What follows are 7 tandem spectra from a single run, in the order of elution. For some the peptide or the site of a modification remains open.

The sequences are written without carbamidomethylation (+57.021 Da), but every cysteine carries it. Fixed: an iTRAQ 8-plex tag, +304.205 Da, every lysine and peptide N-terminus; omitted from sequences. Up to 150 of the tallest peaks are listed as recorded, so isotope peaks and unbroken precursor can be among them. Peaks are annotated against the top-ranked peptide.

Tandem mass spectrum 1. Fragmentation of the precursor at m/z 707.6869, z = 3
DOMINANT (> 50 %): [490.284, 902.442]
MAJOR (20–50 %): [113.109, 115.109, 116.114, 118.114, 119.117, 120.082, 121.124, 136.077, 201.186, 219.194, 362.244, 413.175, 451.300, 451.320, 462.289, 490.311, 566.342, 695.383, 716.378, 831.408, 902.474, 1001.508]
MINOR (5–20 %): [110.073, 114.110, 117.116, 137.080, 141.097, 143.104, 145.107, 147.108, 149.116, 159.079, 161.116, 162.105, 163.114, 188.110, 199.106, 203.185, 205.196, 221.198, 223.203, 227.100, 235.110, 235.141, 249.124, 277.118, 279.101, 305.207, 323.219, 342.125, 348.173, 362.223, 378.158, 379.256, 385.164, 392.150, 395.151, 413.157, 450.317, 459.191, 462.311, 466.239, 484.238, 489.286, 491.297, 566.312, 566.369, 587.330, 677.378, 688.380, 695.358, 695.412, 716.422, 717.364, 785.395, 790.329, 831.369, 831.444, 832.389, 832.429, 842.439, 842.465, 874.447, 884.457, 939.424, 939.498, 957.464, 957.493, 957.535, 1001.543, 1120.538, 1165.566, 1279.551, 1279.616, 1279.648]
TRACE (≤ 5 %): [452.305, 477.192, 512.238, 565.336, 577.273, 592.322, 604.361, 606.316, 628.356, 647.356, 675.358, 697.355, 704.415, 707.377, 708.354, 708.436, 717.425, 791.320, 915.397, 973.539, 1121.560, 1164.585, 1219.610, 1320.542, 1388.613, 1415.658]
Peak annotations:
  451.320 y1 +K
  566.342 y2 +D
  695.383 y3 +E
  842.465 y4 +F
  957.493 y5 +D
  1120.538 y6 +Y
  1219.610 y7 +V
  512.238 y10+++ +EN(deam)A
  490.284 b2 +GQ
  587.330 b3 +P
  716.378 b4 +E
  831.408 b5 +N(deam)
  902.442 b6 +A
  1001.508 b7 +V
  1164.585 b8 +Y
  1279.616 b9 +D
  677.378 y3-H2O
  884.457 b6-H2O
  462.289 a2
  874.447 a6
  342.125 int(PEN(deam))
  136.077 imm Y
  113.109 reporter
  114.110 reporter
  115.109 reporter
  116.114 reporter
  117.116 reporter
  118.114 reporter
  119.117 reporter
  137.080 imm Y 13C
Peptide call: GQPEN(deam)AVYDFEDK (prob. 98%)
Precursor error: -6.3 ppm
Order taken from the database: G1-Q2

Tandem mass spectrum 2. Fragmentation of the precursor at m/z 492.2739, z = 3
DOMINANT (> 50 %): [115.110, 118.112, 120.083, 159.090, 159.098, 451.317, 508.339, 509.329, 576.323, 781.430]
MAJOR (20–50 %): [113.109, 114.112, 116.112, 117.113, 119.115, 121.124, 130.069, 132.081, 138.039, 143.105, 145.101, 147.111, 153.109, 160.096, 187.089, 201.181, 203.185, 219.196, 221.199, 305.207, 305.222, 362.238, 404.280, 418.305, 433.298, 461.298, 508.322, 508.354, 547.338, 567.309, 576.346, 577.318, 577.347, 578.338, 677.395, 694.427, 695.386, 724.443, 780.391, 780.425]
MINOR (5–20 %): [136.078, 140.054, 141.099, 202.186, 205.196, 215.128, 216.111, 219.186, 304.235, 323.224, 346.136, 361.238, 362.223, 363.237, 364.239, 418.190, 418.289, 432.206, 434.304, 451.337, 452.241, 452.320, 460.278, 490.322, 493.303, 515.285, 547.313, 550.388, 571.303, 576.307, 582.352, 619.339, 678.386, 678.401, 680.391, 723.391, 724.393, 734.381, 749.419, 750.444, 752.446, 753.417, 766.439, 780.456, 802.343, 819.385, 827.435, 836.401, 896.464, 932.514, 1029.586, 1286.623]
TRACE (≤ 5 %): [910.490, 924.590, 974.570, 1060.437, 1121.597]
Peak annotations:
  451.317 y1 +K
  508.339 y2 +G
  694.427 y3 +W
  362.238 b1 +G
  461.298 b2 +V
  576.323 b3 +D
  723.391 b4 +F
  780.425 b5 +G
  677.395 y3-NH3
  433.298 a2
  159.090 imm W
  113.109 reporter
  114.112 reporter
  115.110 reporter
  116.112 reporter
  117.113 reporter
  118.112 reporter
  119.115 reporter
  452.320 y1 13C
  678.401 y3-NH3 13C
  724.393 b4 13C
  781.430 b5 13C
Peptide call: GVDFGWGK picked at isotope +1 (prob. 99%)
Order taken from the database: none

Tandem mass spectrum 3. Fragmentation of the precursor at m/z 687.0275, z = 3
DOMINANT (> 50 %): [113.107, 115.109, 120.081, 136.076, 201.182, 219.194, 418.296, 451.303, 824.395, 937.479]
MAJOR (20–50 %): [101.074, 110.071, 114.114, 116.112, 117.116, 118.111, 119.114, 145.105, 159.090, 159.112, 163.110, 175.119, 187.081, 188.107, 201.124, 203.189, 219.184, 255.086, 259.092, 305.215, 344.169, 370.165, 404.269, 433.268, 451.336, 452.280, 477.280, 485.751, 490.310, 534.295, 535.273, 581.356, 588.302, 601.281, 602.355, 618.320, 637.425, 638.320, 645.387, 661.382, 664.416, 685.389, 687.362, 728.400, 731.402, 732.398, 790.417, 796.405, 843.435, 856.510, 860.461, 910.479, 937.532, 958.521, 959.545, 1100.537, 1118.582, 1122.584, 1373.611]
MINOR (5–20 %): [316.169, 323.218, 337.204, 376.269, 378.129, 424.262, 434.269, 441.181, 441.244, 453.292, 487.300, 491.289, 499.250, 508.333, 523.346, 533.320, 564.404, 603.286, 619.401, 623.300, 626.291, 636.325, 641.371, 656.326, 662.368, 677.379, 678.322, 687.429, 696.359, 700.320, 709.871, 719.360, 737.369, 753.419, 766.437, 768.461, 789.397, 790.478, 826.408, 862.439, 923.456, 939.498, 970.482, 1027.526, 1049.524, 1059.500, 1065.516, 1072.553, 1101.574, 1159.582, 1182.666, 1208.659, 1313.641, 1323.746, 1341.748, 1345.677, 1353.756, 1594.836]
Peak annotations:
  175.119 y1 +R
  618.320 y5
  731.402 y6 +L
  958.521 y8 +VQ
  452.280 b1 +F
  824.395 b5
  937.479 b6 +I
  1100.537 b7 +Y
  601.281 y5-NH3
  1345.677 y11-H2O
  796.405 a5
  1072.553 a7
  136.076 imm Y
  113.107 reporter
  114.114 reporter
  115.109 reporter
  116.112 reporter
  117.116 reporter
  118.111 reporter
  119.114 reporter
Peptide call: FADGEIYVQLQESVR picked at isotope +1 (prob. 95%)
Order taken from the database: A2-E5, V8-Q9, Q11-V14

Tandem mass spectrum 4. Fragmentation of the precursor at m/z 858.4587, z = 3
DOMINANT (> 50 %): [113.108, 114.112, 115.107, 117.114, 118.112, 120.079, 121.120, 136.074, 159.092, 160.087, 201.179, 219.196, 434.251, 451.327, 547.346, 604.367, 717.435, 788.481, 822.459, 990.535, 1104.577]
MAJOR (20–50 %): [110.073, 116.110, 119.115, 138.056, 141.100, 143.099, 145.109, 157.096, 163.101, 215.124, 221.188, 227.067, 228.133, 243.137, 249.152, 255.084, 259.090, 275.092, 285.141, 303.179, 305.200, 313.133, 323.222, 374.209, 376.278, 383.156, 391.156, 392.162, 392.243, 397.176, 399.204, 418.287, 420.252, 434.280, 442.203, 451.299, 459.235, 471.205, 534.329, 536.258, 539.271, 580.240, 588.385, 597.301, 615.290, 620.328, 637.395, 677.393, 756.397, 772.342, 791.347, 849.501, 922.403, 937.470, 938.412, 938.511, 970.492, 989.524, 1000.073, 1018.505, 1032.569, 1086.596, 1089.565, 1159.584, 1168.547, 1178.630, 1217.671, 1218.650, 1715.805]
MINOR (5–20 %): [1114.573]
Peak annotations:
  451.327 y1 +K
  637.395 y2 +W
  822.459 y4 +GQ
  434.251 b1 +E
  547.346 b2 +I
  604.367 b3 +G
  717.435 b4 +L
  788.481 b5 +A
  990.535 b7 +SN(deam)
  1104.577 b8 +N
  1217.671 b9 +I
  1032.569 y6-NH3
  136.074 imm Y
  159.092 imm W
  113.108 reporter
  114.112 reporter
  115.107 reporter
  116.110 reporter
  117.114 reporter
  118.112 reporter
  119.115 reporter
  121.120 reporter
Peptide call: EIGLASN(deam)NIGSYINGQWK (prob. 90%); or EIGLASNN(deam)IGSYINGQWK (prob. 5%)
Precursor error: -7.9 ppm
Order taken from the database: S6-N7, G10-N14, G15-Q16

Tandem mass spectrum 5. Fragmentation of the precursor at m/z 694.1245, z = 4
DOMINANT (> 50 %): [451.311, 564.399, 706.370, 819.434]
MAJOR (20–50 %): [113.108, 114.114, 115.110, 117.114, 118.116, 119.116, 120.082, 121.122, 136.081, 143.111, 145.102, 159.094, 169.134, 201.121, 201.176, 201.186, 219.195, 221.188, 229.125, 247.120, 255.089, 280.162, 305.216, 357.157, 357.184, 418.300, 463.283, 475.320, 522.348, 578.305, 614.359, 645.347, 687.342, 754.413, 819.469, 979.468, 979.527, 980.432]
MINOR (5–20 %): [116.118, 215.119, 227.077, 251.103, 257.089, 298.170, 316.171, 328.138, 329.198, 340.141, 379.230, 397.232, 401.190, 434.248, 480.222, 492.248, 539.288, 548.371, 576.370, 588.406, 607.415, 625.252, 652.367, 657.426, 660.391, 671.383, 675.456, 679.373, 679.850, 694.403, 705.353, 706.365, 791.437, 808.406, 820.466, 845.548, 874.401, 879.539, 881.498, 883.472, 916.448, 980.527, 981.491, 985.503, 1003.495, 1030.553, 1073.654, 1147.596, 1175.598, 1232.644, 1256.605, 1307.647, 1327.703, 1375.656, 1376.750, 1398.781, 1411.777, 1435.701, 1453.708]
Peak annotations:
  451.311 y1 +K
  564.399 y2 +I
  879.539 y5 +SEV
  1398.781 y9
  463.283 b2 +TG
  578.305 b3 +N(deam)
  706.365 b4 +Q
  819.434 b5 +I
  979.468 b6 +C
  1175.598 b8 +PV
  791.437 y11-NH3++
  1147.596 y17-NH3++
  113.108 reporter
  114.114 reporter
  115.110 reporter
  116.118 reporter
  117.114 reporter
  118.116 reporter
  119.116 reporter
  121.122 reporter
Peptide call: TGN(deam)QICPVTVLQDYSEVIK (prob. 98%)
Precursor error: -5.0 ppm
Order taken from the database: T1-G2, P7-V8, T9-V10, L11-Y14, S15-V17

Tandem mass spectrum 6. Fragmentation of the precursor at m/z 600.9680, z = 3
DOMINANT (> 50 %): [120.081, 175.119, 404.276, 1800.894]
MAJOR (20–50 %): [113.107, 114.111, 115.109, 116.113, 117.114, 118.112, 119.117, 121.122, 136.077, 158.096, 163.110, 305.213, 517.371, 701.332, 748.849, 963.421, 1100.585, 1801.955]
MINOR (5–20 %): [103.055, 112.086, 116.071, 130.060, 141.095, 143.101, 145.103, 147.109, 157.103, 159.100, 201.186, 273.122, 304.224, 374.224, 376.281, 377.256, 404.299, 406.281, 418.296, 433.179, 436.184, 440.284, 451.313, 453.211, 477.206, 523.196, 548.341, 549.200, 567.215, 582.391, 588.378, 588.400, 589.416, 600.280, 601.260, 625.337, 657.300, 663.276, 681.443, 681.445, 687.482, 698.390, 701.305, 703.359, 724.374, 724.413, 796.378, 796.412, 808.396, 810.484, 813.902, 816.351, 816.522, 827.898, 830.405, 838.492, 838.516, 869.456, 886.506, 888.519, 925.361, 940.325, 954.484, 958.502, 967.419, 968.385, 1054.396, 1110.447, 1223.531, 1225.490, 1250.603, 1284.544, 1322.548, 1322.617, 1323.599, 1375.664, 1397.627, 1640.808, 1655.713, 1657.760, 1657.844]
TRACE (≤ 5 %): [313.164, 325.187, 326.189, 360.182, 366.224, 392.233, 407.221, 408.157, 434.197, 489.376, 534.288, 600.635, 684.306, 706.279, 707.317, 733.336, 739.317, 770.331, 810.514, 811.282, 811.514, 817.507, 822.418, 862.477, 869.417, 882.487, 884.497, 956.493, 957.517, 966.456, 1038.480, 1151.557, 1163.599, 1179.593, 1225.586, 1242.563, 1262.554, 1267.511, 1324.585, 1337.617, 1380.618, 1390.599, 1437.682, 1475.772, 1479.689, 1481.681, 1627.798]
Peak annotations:
  175.119 y1 +R
  453.211 y3 +YD
  701.332 y5 +TF
  816.351 y6 +D
  963.421 y7 +F
  1284.544 y10 +AVE(na)
  1397.627 y11 +I
  404.276 b1 +V
  517.371 b2 +I
  588.400 b3 +A
  687.482 b4 +V
  838.492 b5 +E(na)
  1100.585 b7 +FD
  158.096 y1-NH3
  273.122 y2-NH3
  436.184 y3-NH3
  684.306 y5-NH3
  1267.511 y10-NH3
  1380.618 y11-NH3
  376.281 a1
  489.376 a2
  112.086 imm R-NH3
  136.077 imm Y
  305.213 whole tag
  113.107 reporter
  114.111 reporter
  115.109 reporter
  116.113 reporter
  117.114 reporter
  118.112 reporter
  119.117 reporter
  121.122 reporter
Peptide call: VIAVEFDTFYDR + a sodium ion in place of a proton (+21.982 Da) (site open) (prob. 90%)

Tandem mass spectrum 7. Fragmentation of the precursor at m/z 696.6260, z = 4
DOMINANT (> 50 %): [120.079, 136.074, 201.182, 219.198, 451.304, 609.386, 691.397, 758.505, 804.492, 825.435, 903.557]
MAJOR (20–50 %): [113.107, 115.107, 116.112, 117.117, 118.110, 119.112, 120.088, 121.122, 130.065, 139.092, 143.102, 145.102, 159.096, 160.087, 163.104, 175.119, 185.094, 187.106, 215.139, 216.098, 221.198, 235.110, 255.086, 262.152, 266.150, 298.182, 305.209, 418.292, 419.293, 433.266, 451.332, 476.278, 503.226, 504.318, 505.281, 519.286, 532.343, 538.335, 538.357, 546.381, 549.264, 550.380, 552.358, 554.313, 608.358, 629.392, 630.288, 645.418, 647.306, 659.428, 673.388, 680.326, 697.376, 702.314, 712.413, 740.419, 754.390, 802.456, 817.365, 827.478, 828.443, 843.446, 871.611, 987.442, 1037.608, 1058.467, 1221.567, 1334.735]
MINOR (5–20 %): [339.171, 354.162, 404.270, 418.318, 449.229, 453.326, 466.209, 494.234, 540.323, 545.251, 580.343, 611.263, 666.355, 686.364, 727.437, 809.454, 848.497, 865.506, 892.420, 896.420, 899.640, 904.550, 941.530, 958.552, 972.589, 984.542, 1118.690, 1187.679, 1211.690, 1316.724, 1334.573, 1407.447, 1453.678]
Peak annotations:
  538.357 y2 +SK
  609.386 y3 +A
  740.419 y4 +M
  1037.608 y7 +PIS
  418.292 b1 +I
  691.397 b3 +WS
  804.492 b4 +L
  903.557 b5 +V
  972.589 b6 +S(-h2o)
  1187.679 b8 +QS
  1316.724 b9 +E
  809.454 y5-H2O
  673.388 b3-H2O
  113.107 reporter
  115.107 reporter
  116.112 reporter
  117.117 reporter
  118.110 reporter
  119.112 reporter
  121.122 reporter
  419.293 b1 13C
Peptide call: IWSLVS(-h2o)QSEPSVM(ox)PISMASK (prob. 25%); or IWSLVSQSEPSVM(ox)PIS(-h2o)MASK (prob. 25%); or IWSLVSQS(-h2o)EPSVM(ox)PISMASK (prob. 15%); or IWSLVSQSEPS(-h2o)VM(ox)PISMASK (prob. 10%)

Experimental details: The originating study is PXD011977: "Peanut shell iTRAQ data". The origin of the sample is Arachis hypogaea. Conditions of this sample: run type: fraction series; material: shell; extract: high-pH reversed-phase peptide fraction; itraq channels: mixed treatment conditions. Digestion: trypsin. Acquired on TripleTOF 5600.